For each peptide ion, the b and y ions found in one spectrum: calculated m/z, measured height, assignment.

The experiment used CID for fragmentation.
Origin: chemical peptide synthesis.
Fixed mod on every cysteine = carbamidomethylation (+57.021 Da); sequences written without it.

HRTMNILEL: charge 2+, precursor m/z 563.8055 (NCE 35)
261.145 19 y2
263.631 1 b4 2+
294.167 18 b2
320.653 13 b5 2+
374.229 17 y3
377.195 116 b6 2+
395.215 3 b3
433.737 199 b7 2+
487.313 6 y4
495.276 2 y8 2+
498.258 999 b8 2+
526.255 17 b4
601.356 4 y5
640.298 24 b5
732.396 1 y6
753.382 96 b6
833.444 8 y7
866.466 162 b7
989.545 5 y8
995.509 17 b8

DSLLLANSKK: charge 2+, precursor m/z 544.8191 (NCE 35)
203.066 42 b2
274.164 1 y5 2+
275.208 22 y2
316.150 366 b3
330.706 4 y6 2+
362.240 58 y3
387.248 81 y7 2+
429.234 306 b4
443.790 362 y8 2+
476.283 173 y4
487.306 368 y9 2+
547.320 16 y5
613.356 54 b6
660.404 999 y6
727.398 14 b7
773.488 642 y7
814.430 47 b8
886.572 62 y8
942.525 30 b9

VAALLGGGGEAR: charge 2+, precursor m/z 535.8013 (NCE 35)
171.113 27 b2
175.119 9 y1
242.150 90 b3
246.156 36 y2
302.146 1 y7 2+
355.234 154 b4
358.688 17 y8 2+
375.199 26 y3
415.230 16 y9 2+
432.220 52 y4
450.749 79 y10 2+
468.318 460 b5
486.267 25 y11 2+
489.242 82 y5
525.340 135 b6
546.263 237 y6
582.361 48 b7
603.284 999 y7
639.382 38 b8
696.404 18 b9
716.369 376 y8
825.446 35 b10
829.453 70 y9
896.484 21 b11
900.490 55 y10
971.527 4 y11

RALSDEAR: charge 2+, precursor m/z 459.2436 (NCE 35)
175.119 173 y1
228.146 38 b2
246.156 953 y2
272.148 51 b5 2+
289.132 63 y5 2+
341.230 63 b3
375.199 523 y3
381.193 251 y7 2+
490.226 27 y4
543.289 738 b5
577.258 55 y5
672.331 999 b6
690.342 54 y6
743.368 180 b7
761.379 105 y7